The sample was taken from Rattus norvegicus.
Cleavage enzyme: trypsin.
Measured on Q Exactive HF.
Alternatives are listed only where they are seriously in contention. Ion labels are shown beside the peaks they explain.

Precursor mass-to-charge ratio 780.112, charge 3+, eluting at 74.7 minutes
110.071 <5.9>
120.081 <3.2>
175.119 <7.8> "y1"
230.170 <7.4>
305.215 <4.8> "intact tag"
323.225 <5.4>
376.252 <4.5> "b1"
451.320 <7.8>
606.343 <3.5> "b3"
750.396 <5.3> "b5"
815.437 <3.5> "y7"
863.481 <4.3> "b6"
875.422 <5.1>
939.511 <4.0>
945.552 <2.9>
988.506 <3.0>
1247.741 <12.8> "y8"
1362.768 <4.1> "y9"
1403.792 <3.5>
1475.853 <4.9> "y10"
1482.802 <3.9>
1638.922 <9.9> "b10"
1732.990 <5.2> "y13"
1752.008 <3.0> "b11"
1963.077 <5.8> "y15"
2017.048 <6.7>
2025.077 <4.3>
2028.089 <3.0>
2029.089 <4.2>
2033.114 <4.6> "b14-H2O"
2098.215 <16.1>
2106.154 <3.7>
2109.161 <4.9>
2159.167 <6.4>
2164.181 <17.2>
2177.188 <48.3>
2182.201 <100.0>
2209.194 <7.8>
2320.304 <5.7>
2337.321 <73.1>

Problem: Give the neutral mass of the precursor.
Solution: With 1.00728 as the proton mass, (m/z − 1.00728) × 3 = 2337.314 Da.

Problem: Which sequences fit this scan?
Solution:
1. (tmtpro)-ATESGILDK(tmtpro)DLANNLR (0.99)

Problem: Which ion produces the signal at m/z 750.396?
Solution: You are looking at b5 at m/z 750.396, which corresponds to the first 5 residues (ATESG), charge 1+.

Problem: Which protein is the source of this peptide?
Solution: Microtubule-actin crosslinking factor 1 (Macf1, M9MMM9), residues 1940 to 1955.

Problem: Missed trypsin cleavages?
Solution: 1: after K9.